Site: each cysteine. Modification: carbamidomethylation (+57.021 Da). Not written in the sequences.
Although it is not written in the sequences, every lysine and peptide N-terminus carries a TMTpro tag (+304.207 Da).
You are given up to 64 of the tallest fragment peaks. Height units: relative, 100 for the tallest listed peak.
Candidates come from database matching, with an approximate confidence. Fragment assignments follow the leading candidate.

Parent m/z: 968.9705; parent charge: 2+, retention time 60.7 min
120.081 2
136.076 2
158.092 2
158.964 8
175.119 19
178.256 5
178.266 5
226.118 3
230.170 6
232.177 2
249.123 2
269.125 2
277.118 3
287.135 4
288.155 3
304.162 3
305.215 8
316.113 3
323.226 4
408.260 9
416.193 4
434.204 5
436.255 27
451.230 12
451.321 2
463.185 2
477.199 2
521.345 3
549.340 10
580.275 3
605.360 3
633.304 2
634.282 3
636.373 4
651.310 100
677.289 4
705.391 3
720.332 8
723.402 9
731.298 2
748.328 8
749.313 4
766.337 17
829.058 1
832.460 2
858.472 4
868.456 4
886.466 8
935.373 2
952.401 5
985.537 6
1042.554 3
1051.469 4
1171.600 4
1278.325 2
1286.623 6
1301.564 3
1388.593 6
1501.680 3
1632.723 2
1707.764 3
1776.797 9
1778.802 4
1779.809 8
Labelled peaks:
651.310: y5
436.255: b1
175.119: y1
766.337: y6
451.230: y3
549.340: b2
408.260: a1
723.402: b4
305.215: tag ion
886.466: b5
748.328: y6-H2O
1388.593: y12
985.537: b6
1286.623: b9
952.401: y8
434.204: y3-NH3
1051.469: y9
636.373: b3
858.472: a5
749.313: y6-NH3
287.135: y2-NH3
868.456: b5-H2O
1171.600: b8
1501.680: y13
521.345: a2
277.118: internal EF
580.275: y4
1301.564: y11
634.282: y5-NH3
316.113: internal EN[Deamidated]A
705.391: b4-H2O
304.162: y2
1042.554: b7
288.155: internal ISS
158.092: y1-NH3
249.123: internal EF-CO
120.081: immonium F
935.373: y8-NH3
633.304: y5-H2O
136.076: immonium Y
463.185: internal N[Deamidated]AEF
477.199: internal AEFE
Peptide: MISSYVGEN[Deamidated]AEFER (0.99)
Elemental formula: C78[13C]7H130N18[15N]2O29S; Monoisotopic mass: 1935.9209 Da; Explained intensity: 79%; Bonds covered: 13 of 13; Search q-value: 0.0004; From protein: Succinyl-CoA:3-ketoacid coenzyme A transferase 1, mitochondrial (Oxct1, Q9D0K2); Species: Mus musculus; Precursor neutral mass: 1935.926 Da; Residues whose order the peaks leave open: none

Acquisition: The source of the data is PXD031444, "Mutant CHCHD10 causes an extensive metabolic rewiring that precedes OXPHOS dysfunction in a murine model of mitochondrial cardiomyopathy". The sample material stems from Mus musculus. The sample: material: heart. Enzymatic digestion was performed using trypsin. Spectra were recorded on Orbitrap Fusion Lumos using HCD fragmentation.